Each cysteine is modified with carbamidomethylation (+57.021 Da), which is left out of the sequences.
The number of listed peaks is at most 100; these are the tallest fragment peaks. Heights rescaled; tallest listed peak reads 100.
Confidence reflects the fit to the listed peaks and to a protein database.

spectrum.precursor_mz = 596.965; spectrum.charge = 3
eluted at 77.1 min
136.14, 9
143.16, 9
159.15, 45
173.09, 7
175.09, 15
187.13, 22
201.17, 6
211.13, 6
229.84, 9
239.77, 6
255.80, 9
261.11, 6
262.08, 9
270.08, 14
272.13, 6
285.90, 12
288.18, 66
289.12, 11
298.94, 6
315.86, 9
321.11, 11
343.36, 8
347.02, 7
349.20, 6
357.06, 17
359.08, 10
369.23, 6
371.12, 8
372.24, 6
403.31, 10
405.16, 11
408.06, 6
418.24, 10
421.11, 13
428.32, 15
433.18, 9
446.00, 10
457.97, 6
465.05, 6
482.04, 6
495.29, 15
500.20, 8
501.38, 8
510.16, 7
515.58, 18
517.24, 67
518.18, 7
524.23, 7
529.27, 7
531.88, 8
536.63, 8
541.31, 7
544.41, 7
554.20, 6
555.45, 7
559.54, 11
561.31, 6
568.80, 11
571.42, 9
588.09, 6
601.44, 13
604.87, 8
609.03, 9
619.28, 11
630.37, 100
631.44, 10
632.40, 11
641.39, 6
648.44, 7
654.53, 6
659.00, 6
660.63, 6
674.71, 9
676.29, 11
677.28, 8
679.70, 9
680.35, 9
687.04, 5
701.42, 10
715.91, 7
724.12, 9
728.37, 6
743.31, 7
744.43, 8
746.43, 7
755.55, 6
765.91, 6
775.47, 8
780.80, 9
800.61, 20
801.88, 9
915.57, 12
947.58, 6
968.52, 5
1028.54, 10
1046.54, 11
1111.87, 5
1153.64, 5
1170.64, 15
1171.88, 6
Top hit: SVGPDYPSADGLINDLR, 0.99
Chemical formula: C77H121N21O28; Bonds covered: 10 of 16; From protein: Phosphoenolpyruvate carboxylase (ppc, A0A1S1P929); Position in protein: 356-372; Neutral mass: 1787.873 Da; Stretches of unproven order: S1-V2, G3-Y6, P7-A9
Interpreted peaks:
imm Y	136.14
a2	159.15
y1	175.09
b2	187.13
y2	288.18
y5(2+)	315.86
y3	403.31
b10(2+)	495.29
y4	517.24
y4 13C	518.18
b12-18(2+)	571.42
b6	619.28
y5	630.37
y5 13C	631.44
y7	800.61
y15(2+)	801.88
y8	915.57
y9-18	968.52
b11	1046.54
y11-17	1153.64
y11	1170.64

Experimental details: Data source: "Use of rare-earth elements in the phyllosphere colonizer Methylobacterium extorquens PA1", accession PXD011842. This sample is of Methylorubrum extorquens PA1 origin. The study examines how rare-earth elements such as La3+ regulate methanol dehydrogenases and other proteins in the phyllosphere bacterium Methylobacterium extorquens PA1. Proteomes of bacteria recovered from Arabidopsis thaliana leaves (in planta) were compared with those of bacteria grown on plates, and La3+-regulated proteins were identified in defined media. The sample: strain: PA1; material: bacterial cells. The digestion used trypsin. Instrument = Orbitrap Fusion; fragmentation = HCD. MS2 resolution: low (0.5 m/z tolerance).